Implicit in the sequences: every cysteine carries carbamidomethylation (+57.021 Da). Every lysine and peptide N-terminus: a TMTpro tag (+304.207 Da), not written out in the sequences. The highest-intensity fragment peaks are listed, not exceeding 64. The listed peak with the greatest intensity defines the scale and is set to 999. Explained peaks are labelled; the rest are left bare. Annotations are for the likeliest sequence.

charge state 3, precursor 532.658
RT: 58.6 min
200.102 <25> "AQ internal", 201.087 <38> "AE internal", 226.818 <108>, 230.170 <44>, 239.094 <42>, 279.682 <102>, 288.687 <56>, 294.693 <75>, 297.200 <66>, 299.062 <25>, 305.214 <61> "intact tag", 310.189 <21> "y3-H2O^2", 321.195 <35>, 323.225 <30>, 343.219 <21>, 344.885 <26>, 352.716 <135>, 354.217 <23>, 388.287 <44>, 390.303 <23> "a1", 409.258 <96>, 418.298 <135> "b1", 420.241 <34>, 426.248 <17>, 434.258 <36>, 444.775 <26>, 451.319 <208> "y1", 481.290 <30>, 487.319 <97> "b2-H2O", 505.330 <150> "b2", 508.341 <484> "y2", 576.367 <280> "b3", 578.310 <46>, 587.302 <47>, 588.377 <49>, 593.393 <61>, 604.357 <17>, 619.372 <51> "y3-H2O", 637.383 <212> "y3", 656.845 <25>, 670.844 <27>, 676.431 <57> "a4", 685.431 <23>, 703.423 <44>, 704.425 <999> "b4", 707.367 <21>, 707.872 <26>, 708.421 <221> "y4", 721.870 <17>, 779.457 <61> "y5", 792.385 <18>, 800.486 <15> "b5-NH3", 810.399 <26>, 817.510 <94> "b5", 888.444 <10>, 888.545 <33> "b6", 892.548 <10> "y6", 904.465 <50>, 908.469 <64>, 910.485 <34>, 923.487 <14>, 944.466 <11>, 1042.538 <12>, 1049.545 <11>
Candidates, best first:
#1 ISAQLAAEGK (prob. 99%)
PTMs: only the fixed ones | Intensity explained: 66% | Backbone bonds with an ion: 9 of 9 | Species: Bdellovibrio bacteriovorus | Measured neutral mass: 1594.952 Da | Residues whose order the peaks leave open: none

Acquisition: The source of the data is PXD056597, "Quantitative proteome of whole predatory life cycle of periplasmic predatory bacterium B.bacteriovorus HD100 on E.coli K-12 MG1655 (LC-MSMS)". organism=Bdellovibrio bacteriovorus HD100. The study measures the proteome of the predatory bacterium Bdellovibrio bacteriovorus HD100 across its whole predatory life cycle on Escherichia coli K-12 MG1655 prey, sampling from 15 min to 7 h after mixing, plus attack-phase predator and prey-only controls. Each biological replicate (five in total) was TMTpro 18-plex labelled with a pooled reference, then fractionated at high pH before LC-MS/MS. Digestion: trypsin. Acquisition instrument: Orbitrap Fusion Lumos.